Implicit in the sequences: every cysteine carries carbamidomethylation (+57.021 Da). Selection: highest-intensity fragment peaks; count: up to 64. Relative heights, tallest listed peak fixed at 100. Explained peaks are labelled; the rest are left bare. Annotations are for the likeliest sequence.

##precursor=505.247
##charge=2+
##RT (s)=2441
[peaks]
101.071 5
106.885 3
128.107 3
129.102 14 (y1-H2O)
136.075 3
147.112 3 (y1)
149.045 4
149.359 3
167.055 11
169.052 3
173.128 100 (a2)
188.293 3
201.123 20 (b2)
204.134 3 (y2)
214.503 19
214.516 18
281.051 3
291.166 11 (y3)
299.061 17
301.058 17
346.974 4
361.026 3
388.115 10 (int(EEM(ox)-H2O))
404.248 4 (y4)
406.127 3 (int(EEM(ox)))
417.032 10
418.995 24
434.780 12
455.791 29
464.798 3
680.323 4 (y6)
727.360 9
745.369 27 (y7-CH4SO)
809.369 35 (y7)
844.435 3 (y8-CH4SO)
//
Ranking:
1) TVEEM(ox)LSGK, probability 99%
Elemental formula: C41H72N10O17S
Explained intensity: 54%
Backbone bonds with an ion: 6 of 8
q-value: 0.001
Observed mass: 1008.479 Da
Order not shown by the fragments: T1-V2, E4-M5

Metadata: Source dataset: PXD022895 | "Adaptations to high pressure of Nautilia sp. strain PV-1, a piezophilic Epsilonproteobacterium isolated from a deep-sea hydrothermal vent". Sample organism: Nautilia sp. PV-1. The sample: strain: PV-1; material: cells; genome: NZ_CP026530. Digest: trypsin. The mass spectrometer was Q Exactive HF.